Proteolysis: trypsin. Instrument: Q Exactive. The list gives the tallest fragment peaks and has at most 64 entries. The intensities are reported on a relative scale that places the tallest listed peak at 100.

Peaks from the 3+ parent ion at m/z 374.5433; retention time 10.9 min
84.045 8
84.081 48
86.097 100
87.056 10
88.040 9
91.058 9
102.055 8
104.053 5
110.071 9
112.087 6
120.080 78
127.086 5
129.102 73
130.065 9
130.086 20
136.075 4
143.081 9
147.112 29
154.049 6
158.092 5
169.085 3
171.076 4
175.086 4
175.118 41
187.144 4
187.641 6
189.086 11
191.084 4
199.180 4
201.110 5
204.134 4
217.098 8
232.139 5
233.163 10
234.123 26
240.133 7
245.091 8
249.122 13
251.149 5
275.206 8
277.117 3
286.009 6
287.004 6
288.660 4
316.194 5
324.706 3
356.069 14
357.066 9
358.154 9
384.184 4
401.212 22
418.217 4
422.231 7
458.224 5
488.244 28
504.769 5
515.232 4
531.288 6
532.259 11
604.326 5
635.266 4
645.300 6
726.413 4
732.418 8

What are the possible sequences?
LFEKDDVKK (high)

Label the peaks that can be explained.
84.05 immonium E-18, 84.08 immonium K-17, 86.10 immonium L/I, 88.04 immonium D, 102.06 immonium E, 120.08 immonium F, 129.10 y1-18, 130.09 y1-17, 147.11 y1, 187.64 y3(2+), 233.16 a2, 275.21 y2, 422.23 y7-18(2+), 458.22 int(KDDV), 504.77 y8(2+), 604.33 y5, 732.42 y6

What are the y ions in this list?
y1, y2, y3, y5, y6 and y8.

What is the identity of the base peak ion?
m/z 86.097 represents immonium L/I, namely the immonium ion of leucine or isoleucine.

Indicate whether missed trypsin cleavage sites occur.
2; cleavage was missed after K4 and K8.